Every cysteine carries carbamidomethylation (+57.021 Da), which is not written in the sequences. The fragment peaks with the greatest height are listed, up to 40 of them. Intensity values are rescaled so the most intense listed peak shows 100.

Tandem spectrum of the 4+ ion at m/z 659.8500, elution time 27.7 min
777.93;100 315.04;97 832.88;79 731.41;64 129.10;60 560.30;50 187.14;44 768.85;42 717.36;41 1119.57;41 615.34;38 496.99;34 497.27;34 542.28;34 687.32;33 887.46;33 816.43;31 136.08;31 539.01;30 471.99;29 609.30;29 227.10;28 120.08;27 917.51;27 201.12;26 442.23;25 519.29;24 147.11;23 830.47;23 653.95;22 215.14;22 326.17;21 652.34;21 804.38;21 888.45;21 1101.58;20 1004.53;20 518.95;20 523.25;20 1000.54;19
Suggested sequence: IHHATPPQ[+0.9840]AQPEVKTLAVDQVNGGK [75%] / IHHATPPQAQ[+0.9840]PEVKTLAVDQVNGGK [10%]
Protein: Coiled-coil domain-containing protein 92 (CCDC92, Q53HC0); Position in protein: 295-319; Neutral mass: 2635.371 Da
What each peak is under the best match:
y1	147.11
y7	717.36
y8	816.43
y9	887.46
y10	1000.54
y12++	615.34
y15++	777.93
y15+++	518.95
b5	560.30
b8++	442.23
y1-H2O	129.10
b5-H2O	542.28
int PEV	326.17
int PPQ[+0.9840]AQ	523.25
y15+++ isotope	519.29

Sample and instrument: The origin of the sample is Homo sapiens. Peptides were generated by digestion with trypsin. Peptides were fragmented with HCD.